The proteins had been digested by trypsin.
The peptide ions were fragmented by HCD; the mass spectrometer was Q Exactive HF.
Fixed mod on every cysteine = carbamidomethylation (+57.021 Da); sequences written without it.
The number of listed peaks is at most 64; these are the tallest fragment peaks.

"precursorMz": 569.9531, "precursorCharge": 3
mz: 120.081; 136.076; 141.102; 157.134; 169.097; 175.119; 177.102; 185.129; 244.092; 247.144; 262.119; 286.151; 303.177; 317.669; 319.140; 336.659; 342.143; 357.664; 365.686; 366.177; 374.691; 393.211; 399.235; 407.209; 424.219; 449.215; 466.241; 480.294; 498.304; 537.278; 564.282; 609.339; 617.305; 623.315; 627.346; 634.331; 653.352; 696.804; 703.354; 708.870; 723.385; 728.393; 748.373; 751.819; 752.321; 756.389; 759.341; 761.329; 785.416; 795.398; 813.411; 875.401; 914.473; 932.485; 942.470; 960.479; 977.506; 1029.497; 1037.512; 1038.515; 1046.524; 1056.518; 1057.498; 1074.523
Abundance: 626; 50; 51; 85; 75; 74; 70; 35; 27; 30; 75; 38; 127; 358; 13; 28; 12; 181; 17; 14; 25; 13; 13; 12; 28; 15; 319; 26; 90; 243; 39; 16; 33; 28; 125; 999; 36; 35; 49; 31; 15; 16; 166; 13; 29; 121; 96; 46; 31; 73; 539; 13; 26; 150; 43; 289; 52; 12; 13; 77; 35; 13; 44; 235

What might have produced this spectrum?
ERIVEEGFNPAYGAR 99%

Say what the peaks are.
y1: 175.119
y3: 303.177
y4: 466.241
y5: 537.278
y6: 634.331
y6++: 317.669
y7: 748.373
y7++: 374.691
b2: 286.151
b3: 399.235
b4: 498.304
b5: 627.346
b6: 756.389
b7: 813.411
b7++: 407.209
b8: 960.479
b9: 1074.523
y4-NH3: 449.215
y6-NH3: 617.305
y7-NH3++: 366.177
b4-H2O: 480.294
b5-H2O: 609.339
b7-H2O: 795.398
b8-H2O: 942.470
b9-H2O: 1056.518
b9-NH3: 1057.498
a6: 728.393
a7: 785.416
a8: 932.485
a9: 1046.524
p-NH3+++: 564.282
internal PA-CO: 141.102
internal PA: 169.097
internal FN: 262.119
internal GFN: 319.140
imm. F: 120.081
imm. Y: 136.076

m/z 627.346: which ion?
The identity of the m/z 627.346 peak is b5: the first 5 residues (ERIVE), charge 1+.

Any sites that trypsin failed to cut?
1; cleavage was missed after R2.